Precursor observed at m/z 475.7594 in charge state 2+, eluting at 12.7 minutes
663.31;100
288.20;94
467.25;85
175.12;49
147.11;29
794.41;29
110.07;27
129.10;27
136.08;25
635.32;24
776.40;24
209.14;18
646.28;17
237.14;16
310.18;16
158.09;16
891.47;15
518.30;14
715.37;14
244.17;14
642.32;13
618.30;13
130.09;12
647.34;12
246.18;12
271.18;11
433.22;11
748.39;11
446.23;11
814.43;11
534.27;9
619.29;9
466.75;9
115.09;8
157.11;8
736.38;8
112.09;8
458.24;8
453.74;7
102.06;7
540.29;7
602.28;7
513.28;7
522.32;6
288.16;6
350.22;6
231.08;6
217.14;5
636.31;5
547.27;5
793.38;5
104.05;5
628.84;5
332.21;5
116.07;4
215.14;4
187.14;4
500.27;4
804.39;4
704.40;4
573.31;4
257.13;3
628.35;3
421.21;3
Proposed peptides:
1) RFETELR 0.99
Chemical formula: C41H67N13O13
Calculated monoisotopic mass: 949.4981 Da
Matched intensity: 55%
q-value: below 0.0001
Source protein: Sensory/regulatory protein RpfC (DVU_3045, Q726R1)
Taxon: Nitratidesulfovibrio vulgaris
Neutral mass: 949.504 Da
Stretches of unproven order: none
Assigned peaks:
y1: 175.12
y2: 288.20
y4: 518.30
y5: 647.34
y6: 794.41
b3: 433.22
b4: 534.27
b5: 663.31
b6: 776.40
y1-H2O: 157.11
y1-NH3: 158.09
y2-NH3: 271.18
b5-NH3: 646.28
a5: 635.32
parent-H2O²⁺: 466.75
parent-NH3²⁺: 467.25
Imm-E: 102.06
Imm-R-NH3: 112.09
Likely interfering peptide: HVIYEYK [z=2] - y1 147.11, b2 237.14, y2 310.18, b3 350.22, b4 513.28, b5 642.32, y5 715.37, y6 814.43

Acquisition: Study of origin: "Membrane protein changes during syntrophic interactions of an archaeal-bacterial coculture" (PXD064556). The study's record names Nitratidesulfovibrio vulgaris str. Hildenborough and Methanococcus maripaludis S2. Sample details: material: whole cells; medium: CCMA medium, anaerobic, 37 °C; time: stationary phase. Enzyme: trypsin. Acquisition: HCD on Orbitrap Exploris 480.